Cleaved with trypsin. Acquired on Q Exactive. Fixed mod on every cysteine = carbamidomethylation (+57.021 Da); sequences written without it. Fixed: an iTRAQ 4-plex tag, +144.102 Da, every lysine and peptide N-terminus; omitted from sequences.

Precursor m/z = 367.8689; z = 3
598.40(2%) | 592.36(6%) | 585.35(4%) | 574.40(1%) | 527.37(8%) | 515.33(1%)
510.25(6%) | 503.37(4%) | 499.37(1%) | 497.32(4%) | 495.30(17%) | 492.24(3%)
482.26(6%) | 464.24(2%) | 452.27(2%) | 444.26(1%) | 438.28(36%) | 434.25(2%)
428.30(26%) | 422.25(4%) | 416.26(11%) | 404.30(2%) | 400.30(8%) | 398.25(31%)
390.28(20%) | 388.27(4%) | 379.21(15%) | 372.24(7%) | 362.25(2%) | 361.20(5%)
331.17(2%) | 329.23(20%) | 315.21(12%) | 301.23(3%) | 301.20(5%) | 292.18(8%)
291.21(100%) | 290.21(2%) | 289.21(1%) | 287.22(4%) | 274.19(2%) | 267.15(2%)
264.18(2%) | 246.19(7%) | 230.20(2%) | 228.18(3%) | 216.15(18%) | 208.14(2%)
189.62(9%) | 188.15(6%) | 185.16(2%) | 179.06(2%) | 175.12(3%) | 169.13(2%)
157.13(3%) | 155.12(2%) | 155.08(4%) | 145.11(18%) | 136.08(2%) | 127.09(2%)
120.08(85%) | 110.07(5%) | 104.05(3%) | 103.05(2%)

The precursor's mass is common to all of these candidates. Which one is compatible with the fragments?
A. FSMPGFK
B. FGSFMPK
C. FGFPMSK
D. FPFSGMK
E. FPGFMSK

Candidate A, FSMPGFK. Matched fragment ions of the b and y series: 7 for A, 3 for B, 2 for C, 3 for D and 2 for E.

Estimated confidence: probable, 90%
What each peak is:
  291.21 y1
  120.08 imm F
  438.28 y2
  145.11 whole tag
  495.30 y3
  379.21 b2
  292.18 b1
  510.25 b3
  592.36 y4
  482.26 a3
  361.20 b2-18
  155.08 internal PG
  104.05 imm M
  492.24 b3-18
  264.18 a1
  127.09 internal PG-28
  274.19 y1-17